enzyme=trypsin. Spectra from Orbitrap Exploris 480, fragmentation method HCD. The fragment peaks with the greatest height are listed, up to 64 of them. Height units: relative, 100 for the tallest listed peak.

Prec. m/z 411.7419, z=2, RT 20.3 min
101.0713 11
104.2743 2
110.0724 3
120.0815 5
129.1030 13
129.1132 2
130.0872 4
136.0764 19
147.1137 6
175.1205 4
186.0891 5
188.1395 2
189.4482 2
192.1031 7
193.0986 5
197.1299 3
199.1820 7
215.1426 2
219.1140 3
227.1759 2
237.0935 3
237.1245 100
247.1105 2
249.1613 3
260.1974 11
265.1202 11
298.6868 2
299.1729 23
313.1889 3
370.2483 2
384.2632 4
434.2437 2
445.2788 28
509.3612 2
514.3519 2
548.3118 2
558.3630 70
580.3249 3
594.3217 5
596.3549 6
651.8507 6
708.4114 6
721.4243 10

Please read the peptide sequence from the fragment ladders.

From precursor m/z 411.7419 and charge 2+, the neutral mass comes to 821.469 Da.

y series, C-terminal end first, starting from the mass of water plus a proton (19.018):
y1 147.1137: +128.0959 = K
y2 260.1974: +113.0837 = L/I
y4 445.2788: +185.0814 = a gap, perhaps A + N, or G + Q
y5 558.3630: +113.0842 = L/I
y6 721.4243: +163.0613 = Y
The last y ion falls 101.05 short of MH+, which corresponds to T

Combined: TYL<gap 185.0814>LK. These steps give only the mass of each gap. I and L are not distinguished.

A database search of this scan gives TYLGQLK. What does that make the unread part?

The gap of 185.0814 is GQ, calculated 185.080.
The peptide's calculated mass is 821.465 Da.

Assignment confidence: near certain
Assignments: 147.1137: y1, 260.1974: y2, 445.2788: y4, 558.3630: y5, 721.4243: y6, 265.1202: b2, 129.1030: y1-H2O, 130.0872: y1-NH3, 370.2483: y3-H2O, 247.1105: b2-H2O, 237.1245: a2, 186.0891: int GQ, 299.1729: int LGQ, 101.0713: imm. Q, 136.0764: imm. Y